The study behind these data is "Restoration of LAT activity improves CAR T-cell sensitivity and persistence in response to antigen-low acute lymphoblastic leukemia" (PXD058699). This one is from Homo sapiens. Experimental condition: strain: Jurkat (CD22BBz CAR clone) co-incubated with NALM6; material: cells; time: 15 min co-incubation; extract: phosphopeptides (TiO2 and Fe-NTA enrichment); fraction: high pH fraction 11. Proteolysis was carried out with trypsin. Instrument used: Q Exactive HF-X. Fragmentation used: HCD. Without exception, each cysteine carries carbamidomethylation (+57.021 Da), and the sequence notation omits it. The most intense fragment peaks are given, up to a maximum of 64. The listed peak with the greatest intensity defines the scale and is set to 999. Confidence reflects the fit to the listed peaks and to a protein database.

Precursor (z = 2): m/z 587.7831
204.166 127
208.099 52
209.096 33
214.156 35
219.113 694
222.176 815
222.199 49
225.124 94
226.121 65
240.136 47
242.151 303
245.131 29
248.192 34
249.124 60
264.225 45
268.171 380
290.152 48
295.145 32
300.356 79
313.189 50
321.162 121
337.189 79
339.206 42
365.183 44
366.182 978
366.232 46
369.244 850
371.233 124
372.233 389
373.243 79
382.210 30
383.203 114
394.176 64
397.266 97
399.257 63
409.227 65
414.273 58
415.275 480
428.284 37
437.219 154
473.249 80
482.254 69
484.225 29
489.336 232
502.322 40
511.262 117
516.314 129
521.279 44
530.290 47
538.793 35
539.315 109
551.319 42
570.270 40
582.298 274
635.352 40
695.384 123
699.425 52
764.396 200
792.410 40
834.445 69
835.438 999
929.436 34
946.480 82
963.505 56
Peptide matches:
1. LQAS[+79.9663]LAQDSR[+6.0201] - 99%
Error: +2.6 ppm
Observed mass: 1173.552 Da
Order not shown by the fragments: L1-Q2, S9-R10
Marked peaks:
a2: 214.156
b2-17: 225.124
b2: 242.151
y2: 268.171
b3: 313.189
y3-18: 365.183
b4-98: 382.210
y3: 383.203
y9-98(2+): 482.254
y4: 511.262
precursor-98(2+): 538.793
y5: 582.298
y6: 695.384
y7-98: 764.396
y8-98: 835.438
y9-98: 963.505